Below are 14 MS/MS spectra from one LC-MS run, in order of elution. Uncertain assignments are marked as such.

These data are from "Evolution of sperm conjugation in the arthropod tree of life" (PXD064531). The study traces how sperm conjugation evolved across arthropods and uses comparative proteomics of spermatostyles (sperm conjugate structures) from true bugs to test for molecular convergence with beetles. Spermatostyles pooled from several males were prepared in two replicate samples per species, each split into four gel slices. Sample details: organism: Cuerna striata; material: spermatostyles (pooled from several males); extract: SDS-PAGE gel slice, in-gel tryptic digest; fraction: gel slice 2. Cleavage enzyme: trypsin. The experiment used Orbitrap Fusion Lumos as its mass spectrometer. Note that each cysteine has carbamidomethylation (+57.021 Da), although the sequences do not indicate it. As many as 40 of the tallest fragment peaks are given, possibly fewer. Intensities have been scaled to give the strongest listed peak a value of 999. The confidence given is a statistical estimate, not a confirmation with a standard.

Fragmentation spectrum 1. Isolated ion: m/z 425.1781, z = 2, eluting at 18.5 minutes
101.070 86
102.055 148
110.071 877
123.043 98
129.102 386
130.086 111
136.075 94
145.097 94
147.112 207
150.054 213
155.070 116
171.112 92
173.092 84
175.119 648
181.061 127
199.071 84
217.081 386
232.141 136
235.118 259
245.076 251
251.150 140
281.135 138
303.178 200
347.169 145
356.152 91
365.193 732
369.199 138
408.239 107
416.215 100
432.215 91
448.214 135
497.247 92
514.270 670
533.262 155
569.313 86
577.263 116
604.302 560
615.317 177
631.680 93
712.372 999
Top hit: unassigned

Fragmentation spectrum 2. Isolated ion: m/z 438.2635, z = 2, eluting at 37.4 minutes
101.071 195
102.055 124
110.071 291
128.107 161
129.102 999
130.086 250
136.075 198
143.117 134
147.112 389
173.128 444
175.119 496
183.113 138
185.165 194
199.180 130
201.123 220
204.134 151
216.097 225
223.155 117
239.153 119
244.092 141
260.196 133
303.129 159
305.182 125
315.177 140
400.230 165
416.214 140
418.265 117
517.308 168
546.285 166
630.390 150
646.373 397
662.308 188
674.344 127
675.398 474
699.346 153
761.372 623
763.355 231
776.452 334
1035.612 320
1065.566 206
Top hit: VTSSQIIK
Assignment confidence: 0.75
Fragment assignments: y1-H2O+ = 129.102 | y6+ = 675.398 | a2+ = 173.128 | y1+ = 147.112 | y7+ = 776.452 | y1-NH3+ = 130.086 | b2+ = 201.123 | Imm-Q = 101.071 | int SSQ = 303.129 | int SSQI = 416.214 | b2-H2O+ = 183.113 | y2+ = 260.196

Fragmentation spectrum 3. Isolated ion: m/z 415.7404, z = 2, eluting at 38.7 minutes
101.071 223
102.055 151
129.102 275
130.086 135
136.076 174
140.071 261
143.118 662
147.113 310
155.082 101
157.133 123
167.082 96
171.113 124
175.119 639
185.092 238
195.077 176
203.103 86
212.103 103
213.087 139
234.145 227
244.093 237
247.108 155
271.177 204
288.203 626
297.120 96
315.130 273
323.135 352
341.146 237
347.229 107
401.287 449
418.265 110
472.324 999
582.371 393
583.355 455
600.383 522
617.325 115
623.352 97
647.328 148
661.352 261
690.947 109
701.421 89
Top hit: ETQAILR
Assignment confidence: 0.98
Fragment assignments: y4+ = 472.324 | y1+ = 175.119 | y2+ = 288.203 | y5+ = 600.383 | y5-NH3+ = 583.355 | y3+ = 401.287 | b3-H2O+ = 341.146 | Imm-Q = 101.071 | y2-NH3+ = 271.177 | a1+ = 102.055 | b2-H2O+ = 213.087 | a2+ = 203.103

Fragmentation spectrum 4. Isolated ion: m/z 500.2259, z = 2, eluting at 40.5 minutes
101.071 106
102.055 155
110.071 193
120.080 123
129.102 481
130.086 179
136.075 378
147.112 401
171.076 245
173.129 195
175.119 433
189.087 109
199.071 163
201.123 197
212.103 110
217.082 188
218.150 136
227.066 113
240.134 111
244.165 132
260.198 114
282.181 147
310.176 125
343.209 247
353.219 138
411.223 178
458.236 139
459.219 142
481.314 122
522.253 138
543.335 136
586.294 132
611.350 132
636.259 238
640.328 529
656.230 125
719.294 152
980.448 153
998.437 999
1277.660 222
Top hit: no confident match

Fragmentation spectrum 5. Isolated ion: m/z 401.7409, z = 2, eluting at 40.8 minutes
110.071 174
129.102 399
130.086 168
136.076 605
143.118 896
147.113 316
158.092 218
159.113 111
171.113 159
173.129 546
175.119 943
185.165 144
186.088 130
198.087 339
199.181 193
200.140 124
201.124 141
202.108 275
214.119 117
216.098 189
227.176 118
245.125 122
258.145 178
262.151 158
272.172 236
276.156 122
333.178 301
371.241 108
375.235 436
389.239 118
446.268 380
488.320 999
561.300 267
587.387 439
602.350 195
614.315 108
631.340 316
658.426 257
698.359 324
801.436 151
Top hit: GSAVIISR
Assignment confidence: 0.95
Fragment assignments: y4+ = 488.320 | y1+ = 175.119 | y5+ = 587.387 | y3+ = 375.235 | b3-H2O+ = 198.087 | y6+ = 658.426 | y1-NH3+ = 158.092 | b3+ = 216.098 | int SAV = 258.145 | y2+ = 262.151 | y2-NH3+ = 245.125

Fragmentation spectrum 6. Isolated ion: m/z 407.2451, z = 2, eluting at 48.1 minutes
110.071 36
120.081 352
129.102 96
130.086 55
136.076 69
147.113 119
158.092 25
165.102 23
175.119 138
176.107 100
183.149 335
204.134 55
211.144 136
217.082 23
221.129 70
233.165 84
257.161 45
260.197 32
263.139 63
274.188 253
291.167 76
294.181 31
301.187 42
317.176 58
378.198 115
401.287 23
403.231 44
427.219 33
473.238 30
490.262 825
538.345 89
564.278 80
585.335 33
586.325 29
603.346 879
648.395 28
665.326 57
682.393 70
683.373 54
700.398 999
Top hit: IPLSEVR
Assignment confidence: 0.95
Fragment assignments: y6+ = 700.398 | y5+ = 603.346 | y4+ = 490.262 | a2+ = 183.149 | y2+ = 274.188 | y1+ = 175.119 | b2+ = 211.144 | y6-H2O+ = 682.393 | y6-NH3+ = 683.373 | y2-NH3+ = 257.161 | y3+ = 403.231 | y5-H2O+ = 585.335 | int PLSE = 427.219 | y4-NH3+ = 473.238 | y5-NH3+ = 586.325 | y1-NH3+ = 158.092 | int SE = 217.082
Probable co-eluting peptide: FTWSSGK (2+), giving y1+ = 147.113 | y2+ = 204.134 | y3+ = 291.167 | y4+ = 378.198 | y5+ = 564.278 | y6+ = 665.326

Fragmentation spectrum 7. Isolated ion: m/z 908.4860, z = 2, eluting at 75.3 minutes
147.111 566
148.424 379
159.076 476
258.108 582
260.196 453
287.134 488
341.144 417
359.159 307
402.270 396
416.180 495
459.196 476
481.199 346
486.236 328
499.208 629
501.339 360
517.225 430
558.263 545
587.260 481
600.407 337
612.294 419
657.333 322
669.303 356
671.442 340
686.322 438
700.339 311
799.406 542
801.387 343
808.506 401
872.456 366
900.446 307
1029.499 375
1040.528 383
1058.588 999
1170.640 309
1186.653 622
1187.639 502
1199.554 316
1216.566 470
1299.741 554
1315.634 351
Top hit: no reliable match

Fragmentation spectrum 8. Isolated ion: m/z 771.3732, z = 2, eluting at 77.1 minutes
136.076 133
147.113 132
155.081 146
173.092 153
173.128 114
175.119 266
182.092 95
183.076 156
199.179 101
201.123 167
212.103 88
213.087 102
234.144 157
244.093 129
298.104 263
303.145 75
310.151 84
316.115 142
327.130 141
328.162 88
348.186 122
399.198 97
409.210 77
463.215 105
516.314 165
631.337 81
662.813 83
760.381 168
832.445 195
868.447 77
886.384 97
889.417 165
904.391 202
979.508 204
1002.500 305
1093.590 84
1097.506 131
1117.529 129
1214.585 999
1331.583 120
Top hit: QAQPDIEEDILDR
Assignment confidence: 0.99
Fragment assignments: y10+ = 1214.585 | y8+ = 1002.500 | y1+ = 175.119 | y6+ = 760.381 | y4+ = 516.314 | y7+ = 889.417 | b2-NH3+ = 183.076 | y9+ = 1117.529 | int PD = 213.087 | b2-H2O+ = 182.092 | b3+ = 328.162 | b3-H2O+ = 310.151 | y11-H2O++ = 662.813 | y5+ = 631.337

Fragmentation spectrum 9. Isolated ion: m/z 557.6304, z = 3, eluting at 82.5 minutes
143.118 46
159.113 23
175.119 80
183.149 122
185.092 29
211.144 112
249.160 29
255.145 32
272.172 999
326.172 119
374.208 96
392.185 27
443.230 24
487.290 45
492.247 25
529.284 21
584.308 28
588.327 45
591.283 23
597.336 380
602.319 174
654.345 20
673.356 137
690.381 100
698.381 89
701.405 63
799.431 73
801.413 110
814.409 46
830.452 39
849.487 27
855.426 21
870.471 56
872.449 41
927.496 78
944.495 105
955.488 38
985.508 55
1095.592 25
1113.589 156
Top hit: no confident match

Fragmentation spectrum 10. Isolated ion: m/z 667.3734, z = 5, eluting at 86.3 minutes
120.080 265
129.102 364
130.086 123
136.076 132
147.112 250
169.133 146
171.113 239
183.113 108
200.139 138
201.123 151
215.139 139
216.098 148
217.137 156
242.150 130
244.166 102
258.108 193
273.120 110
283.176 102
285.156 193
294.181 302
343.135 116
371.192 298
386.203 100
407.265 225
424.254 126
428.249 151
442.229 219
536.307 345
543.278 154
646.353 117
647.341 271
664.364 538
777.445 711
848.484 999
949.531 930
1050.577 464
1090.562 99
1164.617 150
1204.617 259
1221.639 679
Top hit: no confident match

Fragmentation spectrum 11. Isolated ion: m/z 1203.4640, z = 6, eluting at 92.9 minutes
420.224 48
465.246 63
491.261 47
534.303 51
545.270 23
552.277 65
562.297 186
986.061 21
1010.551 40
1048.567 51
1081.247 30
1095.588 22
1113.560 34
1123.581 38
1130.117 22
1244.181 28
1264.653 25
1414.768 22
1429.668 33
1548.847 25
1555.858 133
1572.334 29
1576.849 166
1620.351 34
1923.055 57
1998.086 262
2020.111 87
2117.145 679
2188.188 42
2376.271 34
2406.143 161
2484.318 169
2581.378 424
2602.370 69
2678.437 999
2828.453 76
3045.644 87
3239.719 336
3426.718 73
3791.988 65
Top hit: unassigned

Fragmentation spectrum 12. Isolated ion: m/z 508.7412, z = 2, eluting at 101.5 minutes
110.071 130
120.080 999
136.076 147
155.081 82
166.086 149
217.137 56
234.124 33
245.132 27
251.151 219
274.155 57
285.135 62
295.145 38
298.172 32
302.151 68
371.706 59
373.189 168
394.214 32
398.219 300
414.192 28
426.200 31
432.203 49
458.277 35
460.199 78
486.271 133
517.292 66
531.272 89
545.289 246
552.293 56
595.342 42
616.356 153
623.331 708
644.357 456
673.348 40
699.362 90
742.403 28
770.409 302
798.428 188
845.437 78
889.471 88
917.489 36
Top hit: unknown

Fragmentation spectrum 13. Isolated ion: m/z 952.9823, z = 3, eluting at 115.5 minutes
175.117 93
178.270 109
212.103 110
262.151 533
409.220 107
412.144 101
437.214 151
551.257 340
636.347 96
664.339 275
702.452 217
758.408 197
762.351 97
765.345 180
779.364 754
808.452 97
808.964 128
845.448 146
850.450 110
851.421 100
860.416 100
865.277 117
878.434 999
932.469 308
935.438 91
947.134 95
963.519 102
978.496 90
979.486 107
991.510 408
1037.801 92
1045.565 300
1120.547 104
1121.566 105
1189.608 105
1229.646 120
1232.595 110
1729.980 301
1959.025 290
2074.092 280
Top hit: no reliable match

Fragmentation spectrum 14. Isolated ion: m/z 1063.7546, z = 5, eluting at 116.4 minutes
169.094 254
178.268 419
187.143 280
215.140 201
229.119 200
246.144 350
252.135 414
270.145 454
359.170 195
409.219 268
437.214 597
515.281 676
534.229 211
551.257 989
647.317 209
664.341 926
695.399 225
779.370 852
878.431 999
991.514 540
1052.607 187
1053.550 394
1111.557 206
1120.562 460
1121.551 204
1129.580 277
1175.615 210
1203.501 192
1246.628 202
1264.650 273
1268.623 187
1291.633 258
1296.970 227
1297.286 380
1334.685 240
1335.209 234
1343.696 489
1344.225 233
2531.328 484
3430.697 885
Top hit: no reliable match